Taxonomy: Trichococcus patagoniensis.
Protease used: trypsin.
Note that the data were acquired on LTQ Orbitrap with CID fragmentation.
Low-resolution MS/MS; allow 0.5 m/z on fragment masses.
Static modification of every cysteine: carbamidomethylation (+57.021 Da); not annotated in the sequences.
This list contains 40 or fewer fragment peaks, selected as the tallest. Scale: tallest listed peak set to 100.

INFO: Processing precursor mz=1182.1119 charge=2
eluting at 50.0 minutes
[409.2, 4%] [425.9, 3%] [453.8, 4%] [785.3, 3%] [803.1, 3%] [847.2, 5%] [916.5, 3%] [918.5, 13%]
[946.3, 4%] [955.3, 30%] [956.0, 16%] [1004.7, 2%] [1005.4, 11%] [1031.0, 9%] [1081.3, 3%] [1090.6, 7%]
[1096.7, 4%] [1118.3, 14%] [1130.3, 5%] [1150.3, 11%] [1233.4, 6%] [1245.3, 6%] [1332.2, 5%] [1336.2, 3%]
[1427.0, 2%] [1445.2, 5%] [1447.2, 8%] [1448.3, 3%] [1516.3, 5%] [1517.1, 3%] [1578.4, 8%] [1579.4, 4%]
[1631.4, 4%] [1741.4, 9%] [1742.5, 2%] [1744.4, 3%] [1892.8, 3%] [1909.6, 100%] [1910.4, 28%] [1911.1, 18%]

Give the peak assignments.
mz,ion
847.2,y(8)
1118.3,y(11) +SIA
1233.4,y(12) +D
1447.2,y(14) +DV
1578.4,y(15) +M
1741.4,y(16) +Y
1909.6,y(18) +PA
955.3,y(18)^2+
1005.4,y(19)^2+ +V
1096.7,y(21)^2+ +LA
785.3,b(8)
1130.3,b(11) +MDV
1245.3,b(12) +D
1516.3,b(15) +SIA
1631.4,b(16) +D
1744.4,b(17) +L
946.3,y(18)-18^2+
425.9,a(5)
1031.0,y(10) or b(10)
1448.3,y(14) isotope
1579.4,y(15) isotope
1742.5,y(16) isotope

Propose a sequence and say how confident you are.
IGLAVPAYMDVDSIADLTDQAGK
Confidence in the match: very likely, 90%
Alternative assignments: -

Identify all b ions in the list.
b8, b11, b12, b15, b16 and b17.

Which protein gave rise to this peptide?
Glycine betaine/proline transport system substrate-binding protein (C8U37_11060, A0A2T5IK12), residues 130 to 152.

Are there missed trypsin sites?
There are none.

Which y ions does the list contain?
y8, y11, y12, y14, y15, y16, y18, y19 and y21.